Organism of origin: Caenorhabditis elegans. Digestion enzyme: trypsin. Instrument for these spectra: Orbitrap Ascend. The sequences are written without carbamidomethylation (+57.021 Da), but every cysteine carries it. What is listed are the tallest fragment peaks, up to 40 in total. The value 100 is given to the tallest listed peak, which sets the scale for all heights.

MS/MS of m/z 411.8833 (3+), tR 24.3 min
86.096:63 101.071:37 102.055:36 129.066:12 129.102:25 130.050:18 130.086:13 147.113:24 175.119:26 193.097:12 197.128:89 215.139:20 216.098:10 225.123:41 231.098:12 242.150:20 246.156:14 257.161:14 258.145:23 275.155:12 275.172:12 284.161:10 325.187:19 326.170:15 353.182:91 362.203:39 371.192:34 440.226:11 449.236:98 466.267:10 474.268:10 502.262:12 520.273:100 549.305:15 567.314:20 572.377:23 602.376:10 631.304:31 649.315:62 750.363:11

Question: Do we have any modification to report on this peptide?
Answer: Modifications to report: none.

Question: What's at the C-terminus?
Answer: Lysine, symbol K.

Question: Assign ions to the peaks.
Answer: 147.113 [y1]; 275.172 [y2]; 362.203 [y3]; 449.236 [y4]; 225.123 [y4++]; 520.273 [y5]; 649.315 [y6]; 750.363 [y7]; 371.192 [b3]; 129.102 [y1-H2O]; 130.086 [y1-NH3]; 257.161 [y2-H2O]; 258.145 [y2-NH3]; 502.262 [y5-H2O]; 631.304 [y6-H2O]; 353.182 [b3-H2O]; 466.267 [b4-H2O]; 567.314 [b5-H2O]; 102.055 [a1]; 215.139 [a2]; 216.098 [internal SQ]; 231.098 [internal TE]; 242.150 [internal LQ]; 86.096 [immonium L/I]; 101.071 [immonium Q]

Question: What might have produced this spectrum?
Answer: ELQLTEASSQK
Chance of being right: 0.99

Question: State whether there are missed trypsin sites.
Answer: There are none.

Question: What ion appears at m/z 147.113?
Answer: m/z 147.113 represents y1, namely the last residue (K), charge 1+.